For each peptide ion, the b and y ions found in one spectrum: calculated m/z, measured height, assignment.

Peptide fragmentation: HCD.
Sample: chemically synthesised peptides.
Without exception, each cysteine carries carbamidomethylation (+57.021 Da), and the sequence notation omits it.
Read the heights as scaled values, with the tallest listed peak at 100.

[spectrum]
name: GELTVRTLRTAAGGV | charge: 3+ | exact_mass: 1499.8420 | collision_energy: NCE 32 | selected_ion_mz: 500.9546
│ MZ │ rel. int. │ label │
│ 845.48 │ 1 │ y9 │
│ 692.39 │ 75 │ b14++ │
│ 663.88 │ 33 │ b13++ │
│ 657.90 │ 100 │ y13++ │
│ 656.37 │ 2 │ b6 │
│ 635.37 │ 9 │ b12++ │
│ 601.35 │ 49 │ y12++ │
│ 599.85 │ 10 │ b11++ │
│ 564.33 │ 1 │ b10++ │
│ 550.83 │ 8 │ y11++ │
│ 513.81 │ 2 │ b9++ │
│ 501.30 │ 4 │ y10++ │
│ 300.16 │ 2 │ b3 │
│ 232.13 │ 2 │ y3 │
│ 187.07 │ 18 │ b2 │
│ 175.11 │ 13 │ y2 │
│ 118.09 │ 19 │ y1 │

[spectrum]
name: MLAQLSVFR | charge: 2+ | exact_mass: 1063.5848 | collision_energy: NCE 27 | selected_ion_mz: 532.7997
│ MZ │ rel. int. │ label │
│ 933.55 │ 12 │ y8 │
│ 820.47 │ 100 │ y7 │
│ 749.43 │ 36 │ y6 │
│ 621.37 │ 37 │ y5 │
│ 508.29 │ 33 │ y4 │
│ 444.23 │ 8 │ b4 │
│ 421.26 │ 5 │ y3 │
│ 410.74 │ 4 │ y7++ │
│ 375.22 │ 2 │ y6++ │
│ 322.19 │ 4 │ y2 │
│ 316.17 │ 12 │ b3 │
│ 245.13 │ 37 │ b2 │
│ 175.12 │ 17 │ y1 │

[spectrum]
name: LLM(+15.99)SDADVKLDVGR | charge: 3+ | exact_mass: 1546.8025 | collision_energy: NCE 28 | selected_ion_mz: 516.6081
│ MZ │ rel. int. │ label │
│ 1174.61 │ 1 │ y11 │
│ 1087.57 │ 1 │ y10 │
│ 972.55 │ 2 │ y9 │
│ 901.51 │ 2 │ y8 │
│ 786.48 │ 3 │ y7 │
│ 762.33 │ 3 │ b7 │
│ 717.87 │ 20 │ y13++ │
│ 687.41 │ 7 │ y6 │
│ 661.32 │ 100 │ y12++ │
│ 587.81 │ 39 │ y11++ │
│ 559.32 │ 16 │ y5 │
│ 544.29 │ 8 │ y10++ │
│ 486.78 │ 8 │ y9++ │
│ 451.26 │ 2 │ y8++ │
│ 446.24 │ 8 │ y4 │
│ 393.75 │ 22 │ y7++ │
│ 374.21 │ 4 │ b3 │
│ 344.21 │ 5 │ y6++ │
│ 331.21 │ 11 │ y3 │
│ 232.14 │ 2 │ y2 │
│ 227.18 │ 17 │ b2 │
│ 175.12 │ 6 │ y1 │

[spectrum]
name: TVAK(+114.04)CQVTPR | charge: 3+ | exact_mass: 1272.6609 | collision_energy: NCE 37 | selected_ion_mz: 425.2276
│ MZ │ rel. int. │ label │
│ 1002.51 │ 3 │ y7 │
│ 802.39 │ 2 │ b6 │
│ 760.38 │ 100 │ y6 │
│ 600.35 │ 31 │ y5 │
│ 501.76 │ 2 │ y7++ │
│ 472.29 │ 39 │ y4 │
│ 380.69 │ 2 │ y6++ │
│ 373.22 │ 51 │ y3 │
│ 272.17 │ 47 │ y2 │
│ 201.12 │ 28 │ b2 │
│ 175.12 │ 29 │ y1 │

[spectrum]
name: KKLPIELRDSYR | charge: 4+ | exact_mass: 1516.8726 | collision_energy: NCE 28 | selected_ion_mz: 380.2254
│ MZ │ rel. int. │ label │
│ 631.35 │ 1 │ y10++ │
│ 574.81 │ 11 │ y9++ │
│ 540.24 │ 2 │ y4 │
│ 526.28 │ 16 │ y8++ │
│ 469.74 │ 100 │ y7++ │
│ 467.33 │ 2 │ b4 │
│ 463.93 │ 3 │ y11+++ │
│ 425.21 │ 3 │ y3 │
│ 405.22 │ 29 │ y6++ │
│ 383.54 │ 6 │ y9+++ │
│ 370.28 │ 2 │ b3 │
│ 348.67 │ 2 │ y5++ │
│ 257.20 │ 1 │ b2 │
│ 234.17 │ 3 │ b4++ │
│ 175.12 │ 4 │ y1 │
│ 129.10 │ 5 │ b2++ │

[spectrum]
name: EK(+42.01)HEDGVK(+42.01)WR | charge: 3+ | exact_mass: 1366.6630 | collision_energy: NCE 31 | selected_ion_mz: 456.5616
│ MZ │ rel. int. │ label │
│ 931.46 │ 2 │ y7 │
│ 837.37 │ 5 │ b7 │
│ 802.42 │ 4 │ y6 │
│ 738.31 │ 9 │ b6 │
│ 687.39 │ 10 │ y5 │
│ 681.28 │ 2 │ b5 │
│ 630.37 │ 7 │ y4 │
│ 566.26 │ 2 │ b4 │
│ 534.76 │ 4 │ y8++ │
│ 531.30 │ 100 │ y3 │
│ 437.21 │ 5 │ b3 │
│ 361.20 │ 51 │ y2 │
│ 266.16 │ 13 │ y3++ │
│ 175.12 │ 15 │ y1 │

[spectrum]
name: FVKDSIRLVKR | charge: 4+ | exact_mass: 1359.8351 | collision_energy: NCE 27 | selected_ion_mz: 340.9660
│ MZ │ rel. int. │ label │
│ 557.86 │ 52 │ y9++ │
│ 493.81 │ 100 │ y8++ │
│ 490.27 │ 3 │ b4 │
│ 480.29 │ 3 │ b8++ │
│ 436.30 │ 24 │ y7++ │
│ 423.75 │ 7 │ b7++ │
│ 405.26 │ 35 │ y10+++ │
│ 392.78 │ 8 │ y6++ │
│ 372.24 │ 24 │ y9+++ │
│ 336.24 │ 7 │ y5++ │
│ 303.21 │ 7 │ y2 │
│ 291.20 │ 10 │ y7+++ │
│ 247.14 │ 2 │ b2 │
│ 245.64 │ 3 │ b4++ │
│ 175.12 │ 19 │ y1 │

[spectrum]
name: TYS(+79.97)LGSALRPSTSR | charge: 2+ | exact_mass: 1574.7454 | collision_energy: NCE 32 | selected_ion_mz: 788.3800
│ MZ │ rel. int. │ label │
│ 1144.64 │ 7 │ y11 │
│ 703.38 │ 25 │ y6 │
│ 656.32 │ 20 │ y12++ │
│ 572.83 │ 100 │ y11++ │
│ 547.28 │ 84 │ y5 │
│ 516.28 │ 51 │ y10++ │
│ 487.77 │ 19 │ y9++ │
│ 444.26 │ 14 │ y8++ │
│ 363.20 │ 5 │ y3 │
│ 265.12 │ 8 │ b2 │
│ 175.12 │ 52 │ y1 │

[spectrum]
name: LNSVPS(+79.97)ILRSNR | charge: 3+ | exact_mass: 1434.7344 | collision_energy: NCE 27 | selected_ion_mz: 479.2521
│ MZ │ rel. int. │ label │
│ 661.83 │ 50 │ y11++ │
│ 604.81 │ 100 │ y10++ │
│ 561.29 │ 14 │ y9++ │
│ 511.76 │ 46 │ y8++ │
│ 414.23 │ 5 │ b4 │
│ 315.17 │ 15 │ b3 │
│ 228.13 │ 42 │ b2 │
│ 175.12 │ 10 │ y1 │

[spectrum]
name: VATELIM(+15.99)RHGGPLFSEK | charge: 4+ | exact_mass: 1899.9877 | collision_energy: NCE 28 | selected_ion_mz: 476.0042
│ MZ │ rel. int. │ label │
│ 865.95 │ 2 │ y15++ │
│ 834.44 │ 8 │ y8 │
│ 815.42 │ 20 │ y14++ │
│ 777.41 │ 5 │ y7 │
│ 774.41 │ 3 │ b7 │
│ 750.90 │ 32 │ y13++ │
│ 720.39 │ 8 │ y6 │
│ 696.38 │ 4 │ b13++ │
│ 694.36 │ 23 │ y12++ │
│ 637.82 │ 19 │ y11++ │
│ 623.34 │ 4 │ y5 │
│ 601.31 │ 100 │ y16+++ │
│ 591.31 │ 7 │ b11++ │
│ 577.63 │ 89 │ y15+++ │
│ 564.30 │ 6 │ y10++ │
│ 543.95 │ 11 │ y14+++ │
│ 510.26 │ 11 │ y4 │
│ 500.94 │ 10 │ y13+++ │
│ 463.24 │ 1 │ y12+++ │
│ 363.19 │ 11 │ y3 │
│ 360.70 │ 3 │ y6++ │
│ 276.16 │ 3 │ y2 │
│ 171.11 │ 17 │ b2 │
│ 147.11 │ 10 │ y1 │

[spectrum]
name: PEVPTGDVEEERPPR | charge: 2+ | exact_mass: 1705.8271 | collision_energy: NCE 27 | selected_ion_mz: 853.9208
│ MZ │ rel. int. │ label │
│ 1381.67 │ 11 │ y12 │
│ 1338.62 │ 12 │ b12 │
│ 1182.52 │ 10 │ b11 │
│ 1053.47 │ 6 │ b10 │
│ 1011.52 │ 27 │ y8 │
│ 924.43 │ 3 │ b9 │
│ 783.41 │ 7 │ y6 │
│ 740.87 │ 100 │ y13++ │
│ 696.32 │ 23 │ b7 │
│ 691.34 │ 53 │ y12++ │
│ 654.37 │ 11 │ y5 │
│ 525.33 │ 19 │ y4 │
│ 506.26 │ 12 │ y8++ │
│ 369.22 │ 19 │ y3 │
│ 326.17 │ 14 │ b3 │
│ 227.10 │ 16 │ b2 │
│ 175.12 │ 2 │ y1 │

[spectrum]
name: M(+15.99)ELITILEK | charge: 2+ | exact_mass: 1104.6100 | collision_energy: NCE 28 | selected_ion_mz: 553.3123
│ MZ │ rel. int. │ label │
│ 958.58 │ 15 │ y8 │
│ 829.54 │ 89 │ y7 │
│ 716.46 │ 100 │ y6 │
│ 604.30 │ 4 │ b5 │
│ 603.37 │ 87 │ y5 │
│ 503.25 │ 14 │ b4 │
│ 502.32 │ 20 │ y4 │
│ 390.17 │ 84 │ b3 │
│ 389.24 │ 38 │ y3 │
│ 277.09 │ 66 │ b2 │
│ 276.16 │ 28 │ y2 │
│ 147.11 │ 20 │ y1 │

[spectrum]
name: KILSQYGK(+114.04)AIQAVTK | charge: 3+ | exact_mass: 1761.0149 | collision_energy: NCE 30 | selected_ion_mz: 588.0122
│ MZ │ rel. int. │ label │
│ 1192.67 │ 9 │ y10 │
│ 1103.62 │ 7 │ b9 │
│ 1032.58 │ 4 │ b8 │
│ 1029.61 │ 25 │ y9 │
│ 972.58 │ 10 │ y8 │
│ 817.47 │ 20 │ y14++ │
│ 808.46 │ 19 │ b14++ │
│ 790.45 │ 20 │ b7 │
│ 760.93 │ 41 │ y13++ │
│ 757.94 │ 4 │ b13++ │
│ 733.42 │ 19 │ b6 │
│ 730.45 │ 100 │ y7 │
│ 708.40 │ 5 │ b12++ │
│ 704.38 │ 33 │ y12++ │
│ 672.89 │ 4 │ b11++ │
│ 660.87 │ 3 │ y11++ │
│ 659.41 │ 62 │ y6 │
│ 608.86 │ 5 │ b10++ │
│ 596.84 │ 17 │ y10++ │
│ 570.36 │ 21 │ b5 │
│ 552.31 │ 10 │ b9++ │
│ 546.32 │ 44 │ y5 │
│ 516.80 │ 7 │ b8++ │
│ 515.31 │ 16 │ y9++ │
│ 486.80 │ 18 │ y8++ │
│ 442.30 │ 3 │ b4 │
│ 418.27 │ 24 │ y4 │
│ 355.27 │ 18 │ b3 │
│ 347.23 │ 12 │ y3 │
│ 330.21 │ 3 │ y6++ │
│ 248.16 │ 37 │ y2 │
│ 242.19 │ 6 │ b2 │
│ 147.11 │ 23 │ y1 │